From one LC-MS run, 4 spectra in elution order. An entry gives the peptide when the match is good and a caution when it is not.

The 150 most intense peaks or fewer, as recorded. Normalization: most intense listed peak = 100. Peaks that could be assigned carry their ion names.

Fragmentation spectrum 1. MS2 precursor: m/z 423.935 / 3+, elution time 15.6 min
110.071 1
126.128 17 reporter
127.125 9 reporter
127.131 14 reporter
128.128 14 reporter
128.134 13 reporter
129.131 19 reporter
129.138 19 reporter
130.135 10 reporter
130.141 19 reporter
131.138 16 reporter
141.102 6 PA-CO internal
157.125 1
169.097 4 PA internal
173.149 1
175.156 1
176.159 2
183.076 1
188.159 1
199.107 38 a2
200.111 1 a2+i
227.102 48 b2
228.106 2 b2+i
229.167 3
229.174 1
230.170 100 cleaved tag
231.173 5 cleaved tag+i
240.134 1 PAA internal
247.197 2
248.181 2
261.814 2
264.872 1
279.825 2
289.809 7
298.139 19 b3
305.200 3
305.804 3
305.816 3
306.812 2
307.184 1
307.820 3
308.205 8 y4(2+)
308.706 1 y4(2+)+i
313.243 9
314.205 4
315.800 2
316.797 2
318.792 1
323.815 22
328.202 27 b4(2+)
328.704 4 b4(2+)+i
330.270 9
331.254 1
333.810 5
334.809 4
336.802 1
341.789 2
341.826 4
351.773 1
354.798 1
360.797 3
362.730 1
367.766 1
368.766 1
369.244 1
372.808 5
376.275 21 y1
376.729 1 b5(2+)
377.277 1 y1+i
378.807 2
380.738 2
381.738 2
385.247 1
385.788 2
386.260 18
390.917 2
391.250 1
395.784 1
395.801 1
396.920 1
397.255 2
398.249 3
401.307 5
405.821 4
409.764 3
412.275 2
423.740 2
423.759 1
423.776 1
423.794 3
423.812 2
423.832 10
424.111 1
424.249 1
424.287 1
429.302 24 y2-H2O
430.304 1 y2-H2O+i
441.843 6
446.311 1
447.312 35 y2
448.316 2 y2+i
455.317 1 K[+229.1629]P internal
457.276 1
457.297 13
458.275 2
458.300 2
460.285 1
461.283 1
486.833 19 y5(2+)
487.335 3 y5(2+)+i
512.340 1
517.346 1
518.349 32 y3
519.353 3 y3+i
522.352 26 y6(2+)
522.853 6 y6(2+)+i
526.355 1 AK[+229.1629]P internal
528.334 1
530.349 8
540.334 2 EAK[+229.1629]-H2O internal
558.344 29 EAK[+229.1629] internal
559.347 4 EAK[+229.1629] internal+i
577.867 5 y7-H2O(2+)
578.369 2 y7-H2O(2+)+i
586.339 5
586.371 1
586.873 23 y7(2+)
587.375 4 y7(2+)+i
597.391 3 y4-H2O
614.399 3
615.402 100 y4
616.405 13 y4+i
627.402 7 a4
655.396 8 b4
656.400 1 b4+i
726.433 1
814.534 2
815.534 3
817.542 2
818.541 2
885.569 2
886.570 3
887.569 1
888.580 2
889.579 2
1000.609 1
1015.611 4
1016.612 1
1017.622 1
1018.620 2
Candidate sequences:
* PEAK[+229.1629]PAAK[+229.1629] (prob. 99%)
Modifications: a TMT 6/10/11-plex tag on K4 and a TMT 6/10/11-plex tag on K8
Elemental formula: C52[13C]8H102N12[15N]2O15
Calculated mass: 1268.7858 Da
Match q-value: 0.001
From protein: Myosin-binding protein C, fast-type (Mybpc2, Q5XKE0)
Position in protein: 2-9
Species: Mus musculus
Observed mass: 1268.783 Da

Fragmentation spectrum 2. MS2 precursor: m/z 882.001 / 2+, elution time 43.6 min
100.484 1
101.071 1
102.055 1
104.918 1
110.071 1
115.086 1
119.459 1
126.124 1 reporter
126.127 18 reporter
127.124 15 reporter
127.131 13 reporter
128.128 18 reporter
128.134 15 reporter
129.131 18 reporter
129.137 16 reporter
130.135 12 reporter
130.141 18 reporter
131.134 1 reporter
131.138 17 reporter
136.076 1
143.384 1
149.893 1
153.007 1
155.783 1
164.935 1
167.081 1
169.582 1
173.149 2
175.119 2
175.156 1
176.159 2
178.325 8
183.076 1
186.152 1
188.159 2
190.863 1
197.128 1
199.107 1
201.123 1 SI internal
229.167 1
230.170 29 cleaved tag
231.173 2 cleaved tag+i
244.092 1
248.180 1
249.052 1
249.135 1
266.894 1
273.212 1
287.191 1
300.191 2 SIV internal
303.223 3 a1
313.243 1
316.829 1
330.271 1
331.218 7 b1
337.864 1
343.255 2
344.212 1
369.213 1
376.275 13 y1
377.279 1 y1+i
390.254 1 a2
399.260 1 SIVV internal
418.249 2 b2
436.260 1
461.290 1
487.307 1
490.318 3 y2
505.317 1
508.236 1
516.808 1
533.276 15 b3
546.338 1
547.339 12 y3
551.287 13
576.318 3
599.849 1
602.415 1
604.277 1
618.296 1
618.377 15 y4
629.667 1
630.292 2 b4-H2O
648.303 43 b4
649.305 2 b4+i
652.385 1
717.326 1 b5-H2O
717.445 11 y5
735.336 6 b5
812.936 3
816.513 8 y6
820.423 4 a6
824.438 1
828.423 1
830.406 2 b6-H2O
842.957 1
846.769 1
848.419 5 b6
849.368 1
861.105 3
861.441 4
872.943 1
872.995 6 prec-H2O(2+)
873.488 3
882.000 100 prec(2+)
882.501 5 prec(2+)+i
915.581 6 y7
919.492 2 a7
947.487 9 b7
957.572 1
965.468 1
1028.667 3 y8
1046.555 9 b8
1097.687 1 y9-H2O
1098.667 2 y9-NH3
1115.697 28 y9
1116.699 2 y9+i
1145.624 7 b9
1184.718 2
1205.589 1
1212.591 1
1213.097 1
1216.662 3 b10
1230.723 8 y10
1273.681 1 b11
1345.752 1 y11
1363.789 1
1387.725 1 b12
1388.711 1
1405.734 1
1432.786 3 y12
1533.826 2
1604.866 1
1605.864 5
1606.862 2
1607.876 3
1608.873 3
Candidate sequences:
* [+229.1629]-TSDN[+0.9840]SIVVVAGNK[+229.1629] (prob. 99%)
Modifications: a TMT 6/10/11-plex tag on the N-terminus, deamidation on N4 and a TMT 6/10/11-plex tag on K13
Elemental formula: C70[13C]8H133N17[15N]2O26
Calculated mass: 1761.9878 Da
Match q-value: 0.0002
From protein: Myosin-binding protein C, fast-type (Mybpc2, Q5XKE0)
Position in protein: 544-556
Species: Mus musculus
Observed mass: 1761.987 Da

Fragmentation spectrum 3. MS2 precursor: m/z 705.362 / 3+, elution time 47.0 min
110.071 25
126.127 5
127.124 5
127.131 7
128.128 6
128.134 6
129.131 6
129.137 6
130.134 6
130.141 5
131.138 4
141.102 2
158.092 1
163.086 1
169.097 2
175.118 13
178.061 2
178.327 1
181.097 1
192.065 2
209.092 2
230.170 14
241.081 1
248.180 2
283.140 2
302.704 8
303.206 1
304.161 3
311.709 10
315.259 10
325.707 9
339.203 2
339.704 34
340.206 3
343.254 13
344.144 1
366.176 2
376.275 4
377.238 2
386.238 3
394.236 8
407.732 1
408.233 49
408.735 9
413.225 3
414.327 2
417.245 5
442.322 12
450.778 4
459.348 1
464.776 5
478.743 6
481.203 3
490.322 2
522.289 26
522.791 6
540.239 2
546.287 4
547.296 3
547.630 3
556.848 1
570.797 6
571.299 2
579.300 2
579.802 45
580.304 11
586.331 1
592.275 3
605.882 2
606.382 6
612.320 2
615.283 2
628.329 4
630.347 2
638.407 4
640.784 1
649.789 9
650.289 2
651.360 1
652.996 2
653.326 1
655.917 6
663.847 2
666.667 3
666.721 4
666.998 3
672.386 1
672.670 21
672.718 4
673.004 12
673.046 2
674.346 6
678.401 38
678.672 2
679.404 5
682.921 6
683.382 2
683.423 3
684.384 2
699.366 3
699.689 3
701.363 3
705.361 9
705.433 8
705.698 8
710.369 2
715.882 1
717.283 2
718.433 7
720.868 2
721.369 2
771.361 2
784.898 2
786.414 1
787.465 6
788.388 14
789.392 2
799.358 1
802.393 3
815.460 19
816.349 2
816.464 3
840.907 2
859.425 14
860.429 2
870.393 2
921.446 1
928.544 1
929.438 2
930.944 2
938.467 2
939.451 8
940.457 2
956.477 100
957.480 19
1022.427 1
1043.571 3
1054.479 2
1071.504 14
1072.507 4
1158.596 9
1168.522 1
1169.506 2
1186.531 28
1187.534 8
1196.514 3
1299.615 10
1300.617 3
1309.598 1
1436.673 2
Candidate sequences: unidentified
Observed mass: 2113.064 Da

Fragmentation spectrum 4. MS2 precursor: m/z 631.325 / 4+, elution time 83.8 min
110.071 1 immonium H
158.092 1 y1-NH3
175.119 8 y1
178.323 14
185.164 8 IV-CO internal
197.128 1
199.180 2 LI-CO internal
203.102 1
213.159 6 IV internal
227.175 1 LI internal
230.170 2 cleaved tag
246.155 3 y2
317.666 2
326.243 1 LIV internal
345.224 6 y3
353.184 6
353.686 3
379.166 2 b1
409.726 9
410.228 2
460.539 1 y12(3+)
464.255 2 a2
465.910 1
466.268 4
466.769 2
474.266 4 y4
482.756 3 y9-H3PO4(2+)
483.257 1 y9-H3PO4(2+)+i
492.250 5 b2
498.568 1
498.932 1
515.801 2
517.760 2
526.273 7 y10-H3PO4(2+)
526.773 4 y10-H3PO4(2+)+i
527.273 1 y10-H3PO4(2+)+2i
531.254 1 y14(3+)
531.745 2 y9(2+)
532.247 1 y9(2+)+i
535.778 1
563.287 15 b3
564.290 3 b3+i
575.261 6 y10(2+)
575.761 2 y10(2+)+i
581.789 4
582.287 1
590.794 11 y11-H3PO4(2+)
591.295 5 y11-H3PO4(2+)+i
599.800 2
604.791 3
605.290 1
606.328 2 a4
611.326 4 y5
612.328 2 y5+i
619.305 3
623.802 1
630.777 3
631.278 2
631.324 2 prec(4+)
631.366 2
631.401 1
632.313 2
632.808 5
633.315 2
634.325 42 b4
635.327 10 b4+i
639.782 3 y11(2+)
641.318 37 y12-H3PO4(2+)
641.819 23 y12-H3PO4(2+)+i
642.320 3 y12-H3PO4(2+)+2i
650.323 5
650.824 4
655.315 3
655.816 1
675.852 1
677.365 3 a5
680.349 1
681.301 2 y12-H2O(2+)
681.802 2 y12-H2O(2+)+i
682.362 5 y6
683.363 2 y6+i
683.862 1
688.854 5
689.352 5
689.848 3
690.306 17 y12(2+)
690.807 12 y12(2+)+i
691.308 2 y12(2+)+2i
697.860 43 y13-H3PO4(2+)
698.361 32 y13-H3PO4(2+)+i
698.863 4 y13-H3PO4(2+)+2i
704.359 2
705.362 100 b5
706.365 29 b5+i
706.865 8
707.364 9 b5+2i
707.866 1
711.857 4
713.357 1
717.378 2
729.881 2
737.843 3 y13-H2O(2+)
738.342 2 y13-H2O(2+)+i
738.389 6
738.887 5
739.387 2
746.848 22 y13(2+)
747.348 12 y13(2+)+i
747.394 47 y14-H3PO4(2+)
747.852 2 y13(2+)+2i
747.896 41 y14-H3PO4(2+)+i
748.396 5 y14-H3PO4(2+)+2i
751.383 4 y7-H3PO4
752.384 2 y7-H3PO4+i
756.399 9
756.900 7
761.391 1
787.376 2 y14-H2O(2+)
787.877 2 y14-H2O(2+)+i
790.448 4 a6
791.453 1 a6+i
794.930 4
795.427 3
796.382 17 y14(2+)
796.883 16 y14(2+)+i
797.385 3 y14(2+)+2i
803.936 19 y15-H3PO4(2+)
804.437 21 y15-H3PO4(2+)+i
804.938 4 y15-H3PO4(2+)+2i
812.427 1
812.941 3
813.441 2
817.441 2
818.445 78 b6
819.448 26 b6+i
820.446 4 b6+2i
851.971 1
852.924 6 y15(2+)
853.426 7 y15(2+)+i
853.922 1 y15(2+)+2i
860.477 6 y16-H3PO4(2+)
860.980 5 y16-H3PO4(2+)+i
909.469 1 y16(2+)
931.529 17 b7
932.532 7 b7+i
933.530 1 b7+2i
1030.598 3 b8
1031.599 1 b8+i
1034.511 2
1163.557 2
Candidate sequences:
* [+229.1629]-C[+45.9877]LAAALIVLTESGRS[+79.9663]AHQ[+0.9840]VAR (prob. 90%)
Modifications: a TMT 6/10/11-plex tag on the N-terminus, methylthio (MMTS) blocking on C1, phosphorylation on S15 and deamidation on Q18
Elemental formula: C101[13C]4H182N30[15N]O34PS2
Calculated mass: 2521.2749 Da
From protein: Isoform M1 of Pyruvate kinase PKM (Pkm, P52480-2)
Position in protein: 423-443
Species: Mus musculus
Observed mass: 2521.271 Da

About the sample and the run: The material is from Mus musculus. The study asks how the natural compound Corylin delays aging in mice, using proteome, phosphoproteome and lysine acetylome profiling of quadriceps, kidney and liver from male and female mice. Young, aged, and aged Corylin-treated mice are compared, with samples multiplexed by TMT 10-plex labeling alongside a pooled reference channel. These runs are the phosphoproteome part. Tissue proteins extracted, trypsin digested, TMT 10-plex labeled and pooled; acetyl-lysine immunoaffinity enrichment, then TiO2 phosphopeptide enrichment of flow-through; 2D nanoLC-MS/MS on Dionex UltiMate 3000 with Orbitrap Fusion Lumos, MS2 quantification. Peptides were generated by digestion with trypsin. Source instrument: Orbitrap Fusion Lumos.